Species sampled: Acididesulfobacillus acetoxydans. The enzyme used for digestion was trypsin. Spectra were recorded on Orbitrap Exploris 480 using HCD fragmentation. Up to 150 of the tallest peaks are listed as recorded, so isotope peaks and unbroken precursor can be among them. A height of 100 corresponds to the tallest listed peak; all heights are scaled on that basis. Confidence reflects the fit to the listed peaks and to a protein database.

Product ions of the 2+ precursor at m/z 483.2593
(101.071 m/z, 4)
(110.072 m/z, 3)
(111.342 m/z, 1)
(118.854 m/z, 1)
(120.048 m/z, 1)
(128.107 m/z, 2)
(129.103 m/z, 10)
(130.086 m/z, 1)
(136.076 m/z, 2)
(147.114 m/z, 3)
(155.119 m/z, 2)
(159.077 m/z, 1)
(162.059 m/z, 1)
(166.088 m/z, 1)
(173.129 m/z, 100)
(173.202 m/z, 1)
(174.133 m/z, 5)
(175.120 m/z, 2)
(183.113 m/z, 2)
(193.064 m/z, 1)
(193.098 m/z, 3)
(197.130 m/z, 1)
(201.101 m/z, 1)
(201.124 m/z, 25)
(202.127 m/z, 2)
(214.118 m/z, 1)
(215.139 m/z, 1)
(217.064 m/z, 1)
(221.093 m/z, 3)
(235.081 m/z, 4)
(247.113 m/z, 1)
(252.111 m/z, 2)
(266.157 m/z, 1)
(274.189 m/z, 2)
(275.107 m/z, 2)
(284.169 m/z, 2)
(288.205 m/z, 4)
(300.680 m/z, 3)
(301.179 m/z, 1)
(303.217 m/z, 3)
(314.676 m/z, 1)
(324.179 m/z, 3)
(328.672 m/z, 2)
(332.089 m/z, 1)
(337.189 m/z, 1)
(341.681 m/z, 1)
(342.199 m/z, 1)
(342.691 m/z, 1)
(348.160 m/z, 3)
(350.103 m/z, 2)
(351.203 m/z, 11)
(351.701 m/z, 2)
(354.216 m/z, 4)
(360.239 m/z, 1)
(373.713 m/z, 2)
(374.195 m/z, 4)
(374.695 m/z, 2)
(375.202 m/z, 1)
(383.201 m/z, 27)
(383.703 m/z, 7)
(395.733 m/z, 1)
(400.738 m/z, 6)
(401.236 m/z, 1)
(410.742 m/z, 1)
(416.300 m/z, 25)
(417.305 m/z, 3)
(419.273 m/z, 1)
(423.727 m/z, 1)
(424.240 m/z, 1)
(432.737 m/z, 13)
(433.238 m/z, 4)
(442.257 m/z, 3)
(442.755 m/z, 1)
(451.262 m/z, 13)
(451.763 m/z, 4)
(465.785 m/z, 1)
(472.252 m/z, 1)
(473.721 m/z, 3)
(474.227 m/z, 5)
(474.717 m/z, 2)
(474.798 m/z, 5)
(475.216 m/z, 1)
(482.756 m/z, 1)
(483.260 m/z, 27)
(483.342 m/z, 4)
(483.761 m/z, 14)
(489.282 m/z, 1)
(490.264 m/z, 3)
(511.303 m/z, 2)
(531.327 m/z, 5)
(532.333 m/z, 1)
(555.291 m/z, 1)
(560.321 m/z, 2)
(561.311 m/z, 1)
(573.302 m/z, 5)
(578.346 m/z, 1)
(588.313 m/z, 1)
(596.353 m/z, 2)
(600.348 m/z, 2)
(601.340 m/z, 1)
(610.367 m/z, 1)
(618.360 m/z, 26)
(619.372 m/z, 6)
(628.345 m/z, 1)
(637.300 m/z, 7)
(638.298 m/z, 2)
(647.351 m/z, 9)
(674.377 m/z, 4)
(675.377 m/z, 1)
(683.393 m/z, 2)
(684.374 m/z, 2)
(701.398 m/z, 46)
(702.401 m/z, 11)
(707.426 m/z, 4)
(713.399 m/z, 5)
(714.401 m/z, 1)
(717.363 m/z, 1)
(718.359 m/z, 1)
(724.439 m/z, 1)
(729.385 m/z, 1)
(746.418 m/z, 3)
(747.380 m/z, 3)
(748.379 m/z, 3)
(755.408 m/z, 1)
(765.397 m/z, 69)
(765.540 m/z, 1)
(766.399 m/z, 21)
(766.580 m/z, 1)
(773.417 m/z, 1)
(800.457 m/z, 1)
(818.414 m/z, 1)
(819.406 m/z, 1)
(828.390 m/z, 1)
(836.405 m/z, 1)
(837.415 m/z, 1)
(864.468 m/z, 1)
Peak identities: 173.129 = a2, 765.397 = y6, 701.398 = y6-CH4SO, 383.201 = y6++, 483.260 = prec++, 618.360 = y5, 416.300 = y3, 201.124 = b2, 766.399 = y6 isotope, 483.761 = prec++ isotope, 432.737 = y7++, 451.262 = prec-CH4SO++, 702.401 = y6-CH4SO isotope, 351.203 = y6-CH4SO++, 129.103 = y1-H2O, 383.703 = y6++ isotope, 400.738 = y7-CH4SO++, 174.133 = a2 isotope, 531.327 = y4, 451.763 = prec-CH4SO++ isotope, 374.195 = y6-H2O++, 433.238 = y7++ isotope, 747.380 = y6-H2O, 417.305 = y3 isotope, 300.680 = y5-H2O++, 303.217 = y2, 147.114 = y1, 348.160 = b3, 748.379 = y6-H2O isotope, 351.701 = y6-CH4SO++ isotope, 202.127 = b2 isotope, 350.103 = int. M[+15.9949]SD, 183.113 = b2-H2O, 374.695 = y6-H2O++ isotope, 600.348 = y5-H2O, 247.113 = int. VM[+15.9949], 130.086 = y1-NH3, 864.468 = y7, 532.333 = y4 isotope, 423.727 = y7-H2O++, 401.236 = y7-CH4SO++ isotope, 472.252 = int. SDIR, 819.406 = b7, 301.179 = y5-H2O++ isotope, 601.340 = y5-NH3, 755.408 = b7-CH4SO
Assignment: TVM[+15.9949]SDIRK, 0.99
Chemical formula: C39H72N12O14S
Intensity explained: 75%
Bonds covered: 7 of 7
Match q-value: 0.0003
Protein match: Pyridoxal 5'-phosphate synthase subunit PdxS (pdxS, A0A8S0XAI0)
Position in protein: 166-173
Organism: Acididesulfobacillus acetoxydans
Precursor neutral mass: 964.504 Da
Order taken from the database: none